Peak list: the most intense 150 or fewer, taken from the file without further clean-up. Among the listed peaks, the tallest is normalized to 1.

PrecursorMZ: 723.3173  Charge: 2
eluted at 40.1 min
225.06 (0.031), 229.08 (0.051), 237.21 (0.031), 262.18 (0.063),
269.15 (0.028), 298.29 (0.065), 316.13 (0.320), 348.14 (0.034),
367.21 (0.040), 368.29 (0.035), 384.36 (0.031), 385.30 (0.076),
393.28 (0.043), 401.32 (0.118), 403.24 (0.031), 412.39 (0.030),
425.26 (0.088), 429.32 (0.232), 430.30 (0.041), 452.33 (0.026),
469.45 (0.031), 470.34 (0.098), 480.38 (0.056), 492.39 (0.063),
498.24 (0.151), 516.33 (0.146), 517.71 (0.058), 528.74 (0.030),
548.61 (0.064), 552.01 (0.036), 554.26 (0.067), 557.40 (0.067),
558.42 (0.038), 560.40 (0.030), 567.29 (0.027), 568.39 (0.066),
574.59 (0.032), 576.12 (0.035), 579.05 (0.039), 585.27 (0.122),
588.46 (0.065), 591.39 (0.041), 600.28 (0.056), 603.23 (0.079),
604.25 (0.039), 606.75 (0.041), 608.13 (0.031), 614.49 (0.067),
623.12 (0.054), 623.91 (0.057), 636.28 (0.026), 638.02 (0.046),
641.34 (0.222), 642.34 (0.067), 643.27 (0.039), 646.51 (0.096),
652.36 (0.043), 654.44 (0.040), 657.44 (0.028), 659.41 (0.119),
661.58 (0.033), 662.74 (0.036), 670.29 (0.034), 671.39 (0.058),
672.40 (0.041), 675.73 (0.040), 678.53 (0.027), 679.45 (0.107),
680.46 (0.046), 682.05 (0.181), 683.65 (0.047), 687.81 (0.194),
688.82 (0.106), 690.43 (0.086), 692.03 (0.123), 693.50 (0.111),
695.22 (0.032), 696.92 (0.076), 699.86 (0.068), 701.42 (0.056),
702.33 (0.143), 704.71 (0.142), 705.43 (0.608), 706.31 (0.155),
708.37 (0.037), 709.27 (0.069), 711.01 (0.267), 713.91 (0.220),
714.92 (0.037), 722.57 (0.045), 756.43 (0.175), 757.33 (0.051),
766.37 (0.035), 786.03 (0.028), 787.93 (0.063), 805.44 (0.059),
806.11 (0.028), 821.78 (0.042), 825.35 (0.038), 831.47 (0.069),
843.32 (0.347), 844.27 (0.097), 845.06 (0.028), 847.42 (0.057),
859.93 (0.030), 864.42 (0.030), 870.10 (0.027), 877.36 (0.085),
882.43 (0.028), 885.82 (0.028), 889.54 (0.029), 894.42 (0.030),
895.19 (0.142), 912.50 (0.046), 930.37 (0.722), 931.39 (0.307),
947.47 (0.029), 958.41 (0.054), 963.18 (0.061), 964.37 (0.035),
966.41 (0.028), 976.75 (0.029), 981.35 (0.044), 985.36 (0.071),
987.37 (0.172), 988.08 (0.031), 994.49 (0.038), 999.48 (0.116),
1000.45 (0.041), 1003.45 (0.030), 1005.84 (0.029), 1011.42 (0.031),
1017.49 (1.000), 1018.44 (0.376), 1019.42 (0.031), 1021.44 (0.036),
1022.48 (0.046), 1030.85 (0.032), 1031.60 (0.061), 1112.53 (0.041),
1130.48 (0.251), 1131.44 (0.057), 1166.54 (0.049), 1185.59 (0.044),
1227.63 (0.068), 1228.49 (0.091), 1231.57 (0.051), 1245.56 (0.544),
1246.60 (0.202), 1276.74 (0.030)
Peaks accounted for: 1017.49 = y9; 930.37 = y8; 1245.56 = y11; 1018.44 = y9+i; 843.32 = y7; 316.13 = b3; 931.39 = y8+i; 1130.48 = y10; 429.32 = b4; 641.34 = y5; 1246.60 = y11+i; 756.43 = y6; 498.24 = b5-H2O; 516.33 = b5; 585.27 = b6-H2O; 401.32 = a4; 999.48 = y9-H2O; 844.27 = y7+i; 1228.49 = y11-NH3; 425.26 = y3; 690.43 = b7; 642.34 = y5+i; 554.26 = y4; 262.18 = y2; 805.44 = b8; 1131.44 = y10+i; 757.33 = y6+i; 1166.54 = b11-H2O; 430.30 = b4+i; 1112.53 = y10-H2O; 825.35 = y7-H2O; 1021.44 = b10; 1003.45 = b10-H2O
Sequence: SIDLSSSDSEYDK
Match probability: 99%
Modifications: none; Mass error: -0.3 ppm; Matched intensity: 46%; Cleavages seen: 10 of 12; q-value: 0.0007; Precursor neutral mass: 1444.620 Da; Residues the ladder does not order: S1-I2, D12-K13

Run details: The sample under study is from Clostridioides difficile 050-P50-2011. Sample details: material: cells (cytoplasmic proteome); genotype: wild type; treatment: high iron; dose: 15 µM iron; time: exponential growth phase; medium: Clostridium difficile minimal medium (CDMM). Enzymatic digestion was performed using trypsin. MS instrument: LTQ Orbitrap Elite | fragmentation: CID. Expect fragment mass errors of up to 0.5 m/z.